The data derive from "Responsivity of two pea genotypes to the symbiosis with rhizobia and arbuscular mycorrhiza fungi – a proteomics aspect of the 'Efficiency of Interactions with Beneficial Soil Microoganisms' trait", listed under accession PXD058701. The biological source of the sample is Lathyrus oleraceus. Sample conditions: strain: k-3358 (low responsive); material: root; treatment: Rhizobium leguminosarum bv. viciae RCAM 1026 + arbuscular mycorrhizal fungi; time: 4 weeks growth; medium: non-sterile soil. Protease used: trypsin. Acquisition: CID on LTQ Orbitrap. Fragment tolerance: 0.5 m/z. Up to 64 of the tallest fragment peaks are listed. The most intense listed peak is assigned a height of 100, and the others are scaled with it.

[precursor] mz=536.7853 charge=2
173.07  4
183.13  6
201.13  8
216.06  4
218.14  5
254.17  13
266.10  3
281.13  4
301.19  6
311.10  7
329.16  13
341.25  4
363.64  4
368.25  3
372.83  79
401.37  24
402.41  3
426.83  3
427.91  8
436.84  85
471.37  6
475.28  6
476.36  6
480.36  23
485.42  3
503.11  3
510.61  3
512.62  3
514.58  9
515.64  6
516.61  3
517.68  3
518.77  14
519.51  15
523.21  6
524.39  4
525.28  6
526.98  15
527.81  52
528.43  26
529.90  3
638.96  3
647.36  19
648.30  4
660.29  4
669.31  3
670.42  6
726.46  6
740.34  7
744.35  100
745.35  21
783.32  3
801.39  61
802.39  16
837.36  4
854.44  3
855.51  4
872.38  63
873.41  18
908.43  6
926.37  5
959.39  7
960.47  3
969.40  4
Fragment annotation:
744.35	y7
436.84	y8++
372.83	y7++
872.38	y8
527.81	precursor-H2O++
480.36	y9++
745.35	y7 isotope
647.36	y6
873.41	y8 isotope
329.16	b3
201.13	b2
959.39	y9
740.34	b7
311.10	b3-H2O
301.19	a3
908.43	b9-H2O
183.13	b2-H2O
218.14	y2
926.37	b9
173.07	a2
648.30	y6 isotope
837.36	b8-H2O
854.44	y8-H2O
960.47	y9 isotope
Candidates: {"LSQPEKGDAK": 0.99}
Modified residues: none | Calculated mass: 1071.5560 Da | Share of listed intensity explained: 63% | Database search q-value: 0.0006 | Species: Pisum sativum | Precursor neutral mass: 1071.556 Da | Order taken from the database: E5-G7